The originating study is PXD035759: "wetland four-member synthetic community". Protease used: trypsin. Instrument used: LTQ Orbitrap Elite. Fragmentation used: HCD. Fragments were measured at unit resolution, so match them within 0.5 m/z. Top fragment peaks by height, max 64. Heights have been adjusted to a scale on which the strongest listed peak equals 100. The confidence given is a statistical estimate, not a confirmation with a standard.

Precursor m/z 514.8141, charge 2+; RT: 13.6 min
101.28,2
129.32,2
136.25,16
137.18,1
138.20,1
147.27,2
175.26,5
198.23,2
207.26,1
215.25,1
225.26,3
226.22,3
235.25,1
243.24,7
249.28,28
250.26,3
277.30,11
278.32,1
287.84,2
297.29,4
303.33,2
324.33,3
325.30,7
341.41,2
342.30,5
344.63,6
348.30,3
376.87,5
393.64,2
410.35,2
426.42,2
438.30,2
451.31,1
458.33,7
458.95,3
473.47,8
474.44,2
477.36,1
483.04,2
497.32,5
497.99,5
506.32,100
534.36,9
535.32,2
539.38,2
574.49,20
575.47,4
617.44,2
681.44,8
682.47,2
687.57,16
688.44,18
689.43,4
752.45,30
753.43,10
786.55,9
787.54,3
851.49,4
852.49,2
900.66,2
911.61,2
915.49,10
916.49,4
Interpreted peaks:
a1: 101.28
y1: 175.26
a2: 215.25
b2-H2O: 225.26
b2-NH3: 226.22
b2: 243.24
y5(2+): 287.84
y2: 303.33
b3-H2O: 324.33
b3-NH3: 325.30
b3: 342.30
y4: 473.47
y4 13C: 474.44
y5: 574.49
y5 13C: 575.47
y6: 687.57
y7: 786.55
y7 13C: 787.54
y8: 900.66
Putative peptide: QNVITGIKR [high, 99%]
Error: -0.2 ppm
Explained intensity: 24%
Bond coverage: 7 of 8
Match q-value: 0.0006